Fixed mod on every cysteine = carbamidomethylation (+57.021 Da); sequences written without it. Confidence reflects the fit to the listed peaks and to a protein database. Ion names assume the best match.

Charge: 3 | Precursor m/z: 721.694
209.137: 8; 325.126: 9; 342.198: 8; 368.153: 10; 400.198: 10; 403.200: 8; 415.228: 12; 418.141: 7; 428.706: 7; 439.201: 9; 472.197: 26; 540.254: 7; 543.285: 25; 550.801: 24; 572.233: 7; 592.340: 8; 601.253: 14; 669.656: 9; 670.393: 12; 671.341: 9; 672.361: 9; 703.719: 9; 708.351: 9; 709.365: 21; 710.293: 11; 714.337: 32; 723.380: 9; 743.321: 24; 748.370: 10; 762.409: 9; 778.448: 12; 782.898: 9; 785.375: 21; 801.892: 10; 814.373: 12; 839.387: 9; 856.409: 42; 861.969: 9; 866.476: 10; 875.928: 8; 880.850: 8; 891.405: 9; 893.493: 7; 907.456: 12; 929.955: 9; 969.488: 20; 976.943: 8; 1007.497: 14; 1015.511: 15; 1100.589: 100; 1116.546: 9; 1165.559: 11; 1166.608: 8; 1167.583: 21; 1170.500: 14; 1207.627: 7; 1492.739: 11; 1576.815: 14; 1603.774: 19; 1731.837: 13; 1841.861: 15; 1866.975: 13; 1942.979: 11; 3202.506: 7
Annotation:
415.228	b3
428.706	y7++
472.197	y3
543.285	b4
601.253	y4
671.341	b5
714.337	y5
785.375	y6
801.892	y13-H2O++
839.387	y7-NH3
856.409	y7
929.955	y15-H2O++
969.488	y8
1116.546	y9
1492.739	y12
1603.774	y13-NH3
1731.837	y14-NH3
Top hit: (+26)-LFQQQQFTFIAALEHCR
Match confidence: good, 85%
Mods: an acetaldehyde adduct on the N-terminus
Calculated monoisotopic mass: 2162.0731 Da
Explained intensity: 32%
Cleavages seen: 10 of 16
Protein: Sperm acrosome-associated protein 9 (Spaca9, Q7TPM5)
Residues: 17-33
Protein's organism: Mus musculus
Measured neutral mass: 2162.060 Da

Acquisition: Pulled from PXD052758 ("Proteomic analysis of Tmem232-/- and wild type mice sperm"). Organism: Mus musculus. Experimental condition: material: sperm from caudal epididymis; time: 8 weeks old; multiplexed genotypes: Tmem232 knockout and wild type. Cleavage enzyme: trypsin. Mass spectrometer used: timsTOF Pro. Note that fragments of known charge are reported as if singly charged.